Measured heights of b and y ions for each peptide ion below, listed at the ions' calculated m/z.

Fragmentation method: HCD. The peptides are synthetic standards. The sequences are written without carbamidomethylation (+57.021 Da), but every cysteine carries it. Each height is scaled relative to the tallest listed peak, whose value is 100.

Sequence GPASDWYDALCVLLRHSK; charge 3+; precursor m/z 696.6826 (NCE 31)
147.113 (7) y1
155.081 (86) b2
226.119 (41) b3
234.145 (11) y2
313.151 (14) b4
371.204 (11) y3
377.240 (2) y6++
426.774 (1) y7++
428.178 (10) b5
506.790 (5) y8++
527.305 (17) y4
563.332 (5) y9++
598.850 (19) y10++
614.257 (4) b6
640.389 (18) y5
656.364 (18) y11++
737.895 (44) y12++
753.473 (21) y6
830.935 (65) y13++
852.541 (12) y7
859.422 (5) b15++
888.448 (44) y14++
892.347 (2) b8
931.965 (100) y15++
963.384 (1) b9
967.483 (87) y16++
1012.572 (23) y8
1076.468 (1) b10
1125.656 (8) y9
1196.693 (8) y10
1311.720 (9) y11
1474.783 (1) y12

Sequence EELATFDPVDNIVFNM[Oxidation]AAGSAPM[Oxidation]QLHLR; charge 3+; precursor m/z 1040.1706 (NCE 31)
175.119 (24) y1
259.092 (100) b2
288.203 (19) y2
372.177 (51) b3
425.262 (33) y3
443.214 (19) b4
455.750 (17) y7++
491.269 (5) y8++
538.346 (10) y4
544.261 (15) b5
563.295 (3) y10++
598.814 (3) y11++
666.405 (5) y5
691.330 (3) b6
764.872 (4) y14++
806.357 (9) b7
813.440 (4) y6
838.406 (9) y15++
887.940 (9) y16++
910.493 (54) y7
981.530 (17) y8
1001.503 (9) y18++
1002.478 (7) b9
1059.017 (6) y19++
1068.562 (12) y9
1108.551 (7) y20++
1125.583 (62) y10
1157.078 (34) y21++
1196.620 (22) y11
1214.591 (16) y22++
1267.658 (20) y12
1288.125 (13) y23++
1338.649 (11) y24++
1374.168 (5) y25++
1414.693 (7) y13
1528.736 (11) y14
1675.804 (9) y15
1774.873 (6) y16

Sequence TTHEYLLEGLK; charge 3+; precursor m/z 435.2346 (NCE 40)
147.113 (100) y1
159.113 (4) y3++
260.197 (16) y2
317.218 (37) y3
340.162 (21) b3
446.261 (29) y4
469.204 (47) b4
559.345 (34) y5
632.267 (25) b5
745.352 (5) b6

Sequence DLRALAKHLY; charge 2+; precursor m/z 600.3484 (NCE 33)
182.081 (15) y1
229.118 (4) b2
295.165 (20) y2
385.219 (6) b3
408.242 (1) y7++
432.224 (24) y3
453.269 (41) b8++
456.257 (2) b4
486.293 (1) y8++
509.811 (100) b9++
542.835 (31) y9++
560.319 (2) y4
569.341 (4) b5
631.356 (1) y5
640.378 (6) b6
744.440 (1) y6
768.473 (36) b7
815.477 (1) y7
905.532 (6) b8

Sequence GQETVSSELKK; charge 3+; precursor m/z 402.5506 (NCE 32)
147.113 (19) y1
186.087 (38) b2
194.650 (2) y3++
275.208 (27) y2
302.687 (7) y5++
315.130 (4) b3
346.203 (18) y6++
388.292 (22) y3
395.737 (6) y7++
416.178 (2) b4
446.261 (5) y8++
510.782 (1) y9++
517.334 (14) y4
604.366 (33) y5
691.398 (100) y6
790.467 (20) y7
891.515 (3) y8

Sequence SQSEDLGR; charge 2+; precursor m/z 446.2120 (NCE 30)
175.119 (9) y1
216.098 (29) b2
232.140 (7) y2
303.130 (3) b3
345.224 (30) y3
460.251 (17) y4
589.294 (15) y5
676.326 (100) y6

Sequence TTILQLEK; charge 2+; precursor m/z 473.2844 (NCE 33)
147.113 (73) y1
203.103 (53) b2
276.155 (14) y2
389.239 (34) y3
517.298 (28) y4
630.382 (93) y5
743.466 (100) y6
844.514 (12) y7

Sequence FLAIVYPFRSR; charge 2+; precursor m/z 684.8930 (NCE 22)
175.119 (29) y1
261.160 (26) b2
332.197 (58) b3
413.222 (14) y6++
445.281 (44) b4
462.756 (10) y7++
519.298 (12) y8++
544.349 (36) b5
554.817 (49) y9++
662.373 (100) y5
707.413 (22) b6
825.437 (49) y6
924.505 (37) y7
1108.626 (12) y9
1194.667 (16) b10

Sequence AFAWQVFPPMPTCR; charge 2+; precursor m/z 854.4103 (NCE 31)
175.119 (5) y1
219.113 (9) b2
290.150 (10) b3
335.150 (3) y2
429.702 (5) y7++
476.229 (4) b4
533.250 (14) y4
604.288 (5) b5
703.356 (5) b6
761.343 (10) y6
850.425 (3) b7
858.396 (100) y7
1005.464 (51) y8
1104.533 (24) y9
1232.591 (17) y10
1418.671 (2) y11
1489.708 (2) y12

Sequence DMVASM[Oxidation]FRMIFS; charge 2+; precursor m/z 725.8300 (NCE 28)
247.075 (100) b2
253.118 (76) y2
346.143 (47) b3
417.180 (23) b4
477.712 (21) b8++
543.232 (19) b9++
653.344 (10) y5
800.412 (19) y6
947.448 (13) y7
954.417 (12) b8
1034.480 (44) y8
1085.458 (41) b9
1105.517 (73) y9
1198.542 (74) b10
1204.585 (13) y10

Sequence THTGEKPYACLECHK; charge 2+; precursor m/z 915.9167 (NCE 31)
239.114 (96) b2
284.172 (20) y2
340.162 (37) b3
397.183 (5) b4
444.202 (28) y3
526.226 (35) b5
573.245 (9) y4
589.260 (3) y9++
654.321 (33) b6
686.329 (10) y5
796.863 (25) y13++
842.864 (17) b14++
846.360 (12) y6
865.393 (10) y14++
914.437 (5) b8
917.397 (11) y7
985.474 (5) b9
1080.460 (6) y8
1145.504 (4) b10
1177.513 (100) y9
1305.608 (15) y10
1387.631 (8) b12
1491.672 (15) y12
1547.662 (9) b13
1592.720 (18) y13

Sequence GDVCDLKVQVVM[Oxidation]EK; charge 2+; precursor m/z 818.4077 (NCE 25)
147.113 (10) y1
173.056 (1) b2
272.124 (8) b3
276.155 (11) y2
423.191 (26) y3
432.155 (7) b4
522.259 (19) y4
545.320 (7) y9++
547.182 (16) b5
557.782 (3) b10++
602.834 (2) y10++
607.316 (3) b11++
621.328 (15) y5
660.266 (21) b6
680.834 (3) b12++
682.849 (31) y11++
732.383 (100) y12++
745.355 (1) b13++
749.386 (25) y6
788.361 (5) b7
789.897 (5) y13++
848.455 (37) y7
887.429 (22) b8
976.550 (27) y8
1015.488 (10) b9
1089.634 (19) y9
1114.556 (16) b10
1204.661 (14) y10
1213.625 (17) b11
1360.660 (6) b12
1364.691 (7) y11
1489.703 (7) b13

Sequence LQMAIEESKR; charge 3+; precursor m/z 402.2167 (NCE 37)
175.119 (67) y1
195.627 (5) y3++
242.150 (20) b2
303.214 (8) y2
324.669 (3) y5++
381.211 (6) y6++
390.246 (37) y3
416.730 (4) y7++
519.289 (50) y4
648.331 (100) y5
761.415 (40) y6
832.452 (43) y7
963.493 (3) y8